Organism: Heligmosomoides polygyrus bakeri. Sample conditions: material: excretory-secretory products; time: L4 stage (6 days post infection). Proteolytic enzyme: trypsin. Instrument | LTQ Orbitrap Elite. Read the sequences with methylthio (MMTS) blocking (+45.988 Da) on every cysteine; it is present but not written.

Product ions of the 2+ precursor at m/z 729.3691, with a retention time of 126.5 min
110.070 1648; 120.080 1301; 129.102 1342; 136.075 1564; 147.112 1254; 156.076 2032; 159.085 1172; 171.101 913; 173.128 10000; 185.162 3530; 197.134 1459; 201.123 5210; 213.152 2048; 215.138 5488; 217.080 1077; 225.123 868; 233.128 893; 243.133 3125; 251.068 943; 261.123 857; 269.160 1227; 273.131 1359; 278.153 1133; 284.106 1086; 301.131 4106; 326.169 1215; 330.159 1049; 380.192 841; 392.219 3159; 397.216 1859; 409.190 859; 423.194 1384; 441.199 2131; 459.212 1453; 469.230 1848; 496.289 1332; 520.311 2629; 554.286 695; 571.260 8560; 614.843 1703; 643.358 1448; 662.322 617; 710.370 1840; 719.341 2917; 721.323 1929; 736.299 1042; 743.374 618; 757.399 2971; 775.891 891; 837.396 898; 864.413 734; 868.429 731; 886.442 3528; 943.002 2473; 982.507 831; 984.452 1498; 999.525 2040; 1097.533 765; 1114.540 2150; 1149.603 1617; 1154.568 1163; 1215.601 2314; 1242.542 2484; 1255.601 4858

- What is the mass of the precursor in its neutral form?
  In daltons, 1456.724, from (m/z − 1.00728) × 2.

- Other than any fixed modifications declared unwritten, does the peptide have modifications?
  The answer is no.

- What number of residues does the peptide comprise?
  Residues: 12.

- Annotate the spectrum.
  imm H	110.070
imm F	120.080
y1	156.076
a2	215.138
b2-H2O	225.123
b2	243.133
y2	269.160
b3-H2O	326.169
y3-NH3	380.192
y3	397.216
b4-H2O	441.199
b4	459.212
y4	496.289
b5-H2O	554.286
y5	643.358
y6	757.399
y7-H2O	868.429
y7	886.442
y8-NH3	982.507
y8	999.525
y9-NH3	1097.533
y9	1114.540
y10	1215.601

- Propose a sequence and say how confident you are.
  ELTDLENFVQLH, 99%

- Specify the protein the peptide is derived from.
  Protein disulfide-isomerase (HPBE_LOCUS6143, A0A183FHB8), residues 590 to 601.

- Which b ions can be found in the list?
  b2 and b4.